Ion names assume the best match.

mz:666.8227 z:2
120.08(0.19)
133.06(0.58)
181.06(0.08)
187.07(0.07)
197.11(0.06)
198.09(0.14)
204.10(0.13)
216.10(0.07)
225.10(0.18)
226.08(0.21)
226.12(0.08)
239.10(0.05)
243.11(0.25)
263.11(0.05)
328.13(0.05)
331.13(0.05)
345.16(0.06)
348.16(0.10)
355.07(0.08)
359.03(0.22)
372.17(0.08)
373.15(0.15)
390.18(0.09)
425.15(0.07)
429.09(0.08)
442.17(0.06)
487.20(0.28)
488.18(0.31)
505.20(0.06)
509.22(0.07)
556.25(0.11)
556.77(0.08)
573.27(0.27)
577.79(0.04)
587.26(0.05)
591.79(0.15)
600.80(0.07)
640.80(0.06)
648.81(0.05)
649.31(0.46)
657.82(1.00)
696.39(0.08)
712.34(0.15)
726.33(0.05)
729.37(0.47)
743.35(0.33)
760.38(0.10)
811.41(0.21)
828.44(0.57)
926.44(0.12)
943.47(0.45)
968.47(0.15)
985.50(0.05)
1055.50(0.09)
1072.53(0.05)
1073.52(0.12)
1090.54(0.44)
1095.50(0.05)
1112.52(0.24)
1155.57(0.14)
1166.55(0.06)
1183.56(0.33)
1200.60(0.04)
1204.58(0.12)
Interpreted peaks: 133.06: y1, 204.10: y2, 348.16: y4, 573.27: y6, 729.37: y7, 828.44: y8, 943.47: y9, 1090.54: y10, 1204.58: y11, 243.11: b2, 390.18: b3, 505.20: b4, 760.38: b6, 985.50: b8, 1072.53: b9, 1200.60: b11, 600.80: b11^2, 187.07: y2-17, 331.13: y4-17, 712.34: y7-17, 811.41: y8-17, 926.44: y9-17, 1073.52: y10-17, 225.10: b2-18, 226.08: b2-17, 372.17: b3-18, 373.15: b3-17, 487.20: b4-18, 488.18: b4-17, 587.26: b5-17, 743.35: b6-17, 968.47: b8-17, 1055.50: b9-17, 1112.52: b10-17, 556.77: b10-17^2, 1183.56: b11-17, 591.79: b11-18^2, 657.82: precursor-18^2, 198.09: QS-18 internal, 216.10: QS internal, 226.12: PQ internal, 263.11: FD internal, 120.08: Imm-F
Likeliest peptide: QNFDVRPQSGAN (near certain, 99%)
Modified residues: none
Molecular formula: C55H85N19O20
Intensity explained: 81%
Bonds covered: 10 of 11
Protein's organism: Homo sapiens
Order taken from the database: P7-Q8

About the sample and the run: This one is from Homo sapiens. Fragmentation was carried out by HCD.